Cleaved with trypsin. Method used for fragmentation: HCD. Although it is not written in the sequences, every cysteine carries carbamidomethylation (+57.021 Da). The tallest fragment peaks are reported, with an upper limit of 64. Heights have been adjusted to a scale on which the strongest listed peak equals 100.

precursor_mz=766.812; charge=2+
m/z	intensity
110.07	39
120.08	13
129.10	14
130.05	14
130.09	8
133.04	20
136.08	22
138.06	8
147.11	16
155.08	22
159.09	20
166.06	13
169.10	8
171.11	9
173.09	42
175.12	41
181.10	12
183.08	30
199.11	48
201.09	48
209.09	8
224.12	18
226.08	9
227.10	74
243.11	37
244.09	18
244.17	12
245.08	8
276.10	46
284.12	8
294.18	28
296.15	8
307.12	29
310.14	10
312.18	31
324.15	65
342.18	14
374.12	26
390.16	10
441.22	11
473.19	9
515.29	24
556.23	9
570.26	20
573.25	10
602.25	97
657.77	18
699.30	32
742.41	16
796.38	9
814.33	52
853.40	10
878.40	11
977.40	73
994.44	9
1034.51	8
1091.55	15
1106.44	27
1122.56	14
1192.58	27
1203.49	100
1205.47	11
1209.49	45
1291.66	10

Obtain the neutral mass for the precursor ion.
That works out to 1531.609 Da: (m/z − 1.00728) × 2.

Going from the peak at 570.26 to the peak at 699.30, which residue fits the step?
A difference of 129.04 is observed; it matches glutamate (E), residue mass 129.04.

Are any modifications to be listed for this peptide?
No reportable modification.

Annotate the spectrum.
ion	m/z
immonium H	110.07
immonium Y	136.08
a2	173.09
y1	175.12
b2-H2O	183.08
int. EP-CO	199.11
b2	201.09
int. EP-H2O	209.09
int. EP	227.10
int. DE	245.08
y2	312.18
int. DEE	374.12
int. PEY	390.16
y3	441.22
b5	556.23
y4	570.26
y9(2+)	602.25
y10-H2O(2+)	657.77
y5	699.30
y6	814.33
y7	977.40
y8	1106.44
y9	1203.49

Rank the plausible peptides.
EAEPEYDEEEHR - 0.99

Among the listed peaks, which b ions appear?
b2 and b5.

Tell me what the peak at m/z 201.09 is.
Peak at m/z 201.09, assigned b2: the first 2 residues (EA), charge 1+.

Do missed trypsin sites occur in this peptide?
Zero.